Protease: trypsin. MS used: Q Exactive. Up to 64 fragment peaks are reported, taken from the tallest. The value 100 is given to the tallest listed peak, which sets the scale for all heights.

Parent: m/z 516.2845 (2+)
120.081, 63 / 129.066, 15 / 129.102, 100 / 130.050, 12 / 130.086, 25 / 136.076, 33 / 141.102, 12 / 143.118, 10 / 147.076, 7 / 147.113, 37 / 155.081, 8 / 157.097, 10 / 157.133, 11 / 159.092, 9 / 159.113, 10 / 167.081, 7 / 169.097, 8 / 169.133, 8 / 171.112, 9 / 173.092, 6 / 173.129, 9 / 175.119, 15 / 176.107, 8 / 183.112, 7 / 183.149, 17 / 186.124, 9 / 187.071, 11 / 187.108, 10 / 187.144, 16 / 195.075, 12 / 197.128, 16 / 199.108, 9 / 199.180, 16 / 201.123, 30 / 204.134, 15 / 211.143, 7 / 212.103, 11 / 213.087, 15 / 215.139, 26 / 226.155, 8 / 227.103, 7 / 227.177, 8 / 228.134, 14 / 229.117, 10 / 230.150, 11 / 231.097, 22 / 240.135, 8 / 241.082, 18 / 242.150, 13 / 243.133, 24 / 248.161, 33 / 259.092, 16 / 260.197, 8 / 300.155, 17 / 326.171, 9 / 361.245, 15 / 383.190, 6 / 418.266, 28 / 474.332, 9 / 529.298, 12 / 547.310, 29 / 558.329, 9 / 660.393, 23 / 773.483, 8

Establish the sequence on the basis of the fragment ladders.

The neutral mass is 1030.554 Da for the 2+ precursor at m/z 516.2845.

y series (read from the C-terminus; start 19.018, water plus a proton):
y1 147.113: +128.095 = K
y2 248.161: +101.048 = T
y3 361.245: +113.084 = L/I
y4 418.266: +57.021 = G
y5 547.310: +129.044 = E
y6 660.393: +113.083 = L/I
y7 773.483: +113.090 = L/I
Subtract the last y ion from the whole peptide (MH+): 258.08 = tentatively E + E

That gives [gap 258.08]LLEGLTK; these steps do not settle the rest. L is written for L/I.

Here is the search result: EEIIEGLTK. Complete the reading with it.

258.08 = EE (calculated 258.085)
Whole peptide: calculated 1030.555 Da, measured 1030.554.

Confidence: confident
Fragment assignments: y(1) at 147.11, y(2) at 248.16, y(3) at 361.25, y(4) at 418.27, y(5) at 547.31, y(6) at 660.39, y(7) at 773.48, b(2) at 259.09, y(1)-H2O at 129.10, y(1)-NH3 at 130.09, y(2)-H2O at 230.15, y(4)-NH3++ at 201.12, y(5)-H2O at 529.30, b(2)-H2O at 241.08, a(2) at 231.10, internal IEG at 300.16